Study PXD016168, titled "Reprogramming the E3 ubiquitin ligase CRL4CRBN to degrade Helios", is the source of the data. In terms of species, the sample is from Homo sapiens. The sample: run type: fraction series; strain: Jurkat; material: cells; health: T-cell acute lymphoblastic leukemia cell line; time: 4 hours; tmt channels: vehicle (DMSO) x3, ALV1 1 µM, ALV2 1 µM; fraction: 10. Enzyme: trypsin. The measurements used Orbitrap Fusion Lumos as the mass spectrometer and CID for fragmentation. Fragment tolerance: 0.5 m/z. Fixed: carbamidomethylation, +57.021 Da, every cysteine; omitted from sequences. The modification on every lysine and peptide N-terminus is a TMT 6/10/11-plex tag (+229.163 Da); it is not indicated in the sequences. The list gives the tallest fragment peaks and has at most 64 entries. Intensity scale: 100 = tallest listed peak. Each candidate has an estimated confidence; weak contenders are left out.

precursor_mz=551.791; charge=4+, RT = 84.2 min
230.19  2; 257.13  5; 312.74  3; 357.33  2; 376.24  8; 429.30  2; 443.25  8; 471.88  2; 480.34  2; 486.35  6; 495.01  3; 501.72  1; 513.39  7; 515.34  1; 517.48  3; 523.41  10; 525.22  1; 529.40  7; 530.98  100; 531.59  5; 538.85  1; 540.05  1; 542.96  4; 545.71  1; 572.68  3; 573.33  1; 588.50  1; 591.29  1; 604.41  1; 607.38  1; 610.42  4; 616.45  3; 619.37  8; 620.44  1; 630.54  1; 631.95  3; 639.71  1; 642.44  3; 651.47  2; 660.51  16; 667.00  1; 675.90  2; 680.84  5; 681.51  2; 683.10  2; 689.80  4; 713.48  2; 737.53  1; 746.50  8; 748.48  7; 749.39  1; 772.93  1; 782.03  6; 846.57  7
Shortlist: {"FLQ(deam)EHGSDSFLAEHK": "probable"}
Modified residues: deamidation on Q3; Formula: C94[13C]8H152N22[15N]2O30; Backbone bonds with an ion: 11 of 14; Taxon: Homo sapiens
Ion assignments: 376.24 (y1 +K) | 513.39 (y2 +H) | 642.44 (y3 +E) | 357.33 (y4++ +A) | 530.98 (y7++ +SFL) | 631.95 (y9++ +SD) | 660.51 (y10++ +G) | 619.37 (b3 +FLQ(deam)) | 748.48 (b4 +E) | 443.25 (b5++ +H) | 471.88 (b6++ +G) | 616.45 (b9++ +SDS) | 689.80 (b10++ +F) | 746.50 (b11++ +L) | 782.03 (b12++ +A) | 846.57 (b13++ +E) | 523.41 (y12-H2O+++) | 620.44 (b3 isotope) | 749.39 (b4 isotope)